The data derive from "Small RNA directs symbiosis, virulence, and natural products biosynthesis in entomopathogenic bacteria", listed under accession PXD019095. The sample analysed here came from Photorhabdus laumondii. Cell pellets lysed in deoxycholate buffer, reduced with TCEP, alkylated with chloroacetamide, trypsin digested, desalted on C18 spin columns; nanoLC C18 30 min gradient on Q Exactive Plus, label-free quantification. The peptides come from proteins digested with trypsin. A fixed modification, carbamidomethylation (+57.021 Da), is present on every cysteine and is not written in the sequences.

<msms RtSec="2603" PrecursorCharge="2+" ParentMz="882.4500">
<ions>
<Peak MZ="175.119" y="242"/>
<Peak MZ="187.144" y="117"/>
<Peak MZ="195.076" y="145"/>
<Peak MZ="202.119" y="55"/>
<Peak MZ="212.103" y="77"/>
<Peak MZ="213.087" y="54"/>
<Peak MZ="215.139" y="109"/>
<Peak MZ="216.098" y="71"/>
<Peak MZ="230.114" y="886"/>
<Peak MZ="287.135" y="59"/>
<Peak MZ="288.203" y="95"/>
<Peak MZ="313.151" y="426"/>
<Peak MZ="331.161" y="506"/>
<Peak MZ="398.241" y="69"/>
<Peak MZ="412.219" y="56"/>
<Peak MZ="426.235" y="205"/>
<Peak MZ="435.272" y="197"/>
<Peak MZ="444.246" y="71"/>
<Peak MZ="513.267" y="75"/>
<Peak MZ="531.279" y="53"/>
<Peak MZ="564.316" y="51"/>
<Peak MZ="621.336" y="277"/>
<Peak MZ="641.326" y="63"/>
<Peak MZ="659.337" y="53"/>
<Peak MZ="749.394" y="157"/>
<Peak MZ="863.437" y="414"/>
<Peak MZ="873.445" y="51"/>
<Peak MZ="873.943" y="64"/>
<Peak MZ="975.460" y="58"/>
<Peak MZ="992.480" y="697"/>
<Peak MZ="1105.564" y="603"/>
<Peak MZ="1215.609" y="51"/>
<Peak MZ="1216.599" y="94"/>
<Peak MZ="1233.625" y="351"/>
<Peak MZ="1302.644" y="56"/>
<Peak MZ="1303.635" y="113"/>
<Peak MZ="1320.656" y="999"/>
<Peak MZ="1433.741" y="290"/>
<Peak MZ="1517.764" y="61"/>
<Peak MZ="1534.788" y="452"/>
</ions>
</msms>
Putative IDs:
  TQTLSQLENQGEFIR (99%)
Modified residues: none
Elemental formula: C75H122N22O27
Theoretical neutral mass: 1762.8850 Da
Mass error: +0.3 ppm
Explained intensity: 96%
Backbone bonds with an ion: 13 of 14
Protein match: Glycine dehydrogenase (decarboxylating) (gcvP, Q7N199)
Observed mass: 1762.885 Da
Residues whose order the peaks leave open: T1-Q2
Labelled peaks:
175.119,y1
187.144,int(TL-CO)
202.119,a2
212.103,b2-H2O
213.087,b2-NH3
215.139,int(TL)
216.098,int(SQ)
230.114,b2
288.203,y2
313.151,b3-H2O
331.161,b3
426.235,b4-H2O
435.272,y3
444.246,b4
513.267,b5-H2O
531.279,b5
564.316,y4
621.336,y5
641.326,b6-H2O
659.337,b6
749.394,y6
863.437,y7
873.445,prec-H2O 2+
873.943,prec-NH3 2+
975.460,y8-NH3
992.480,y8
1105.564,y9
1215.609,y10-H2O
1216.599,y10-NH3
1233.625,y10
1302.644,y11-H2O
1303.635,y11-NH3
1320.656,y11
1433.741,y12
1517.764,y13-NH3
1534.788,y13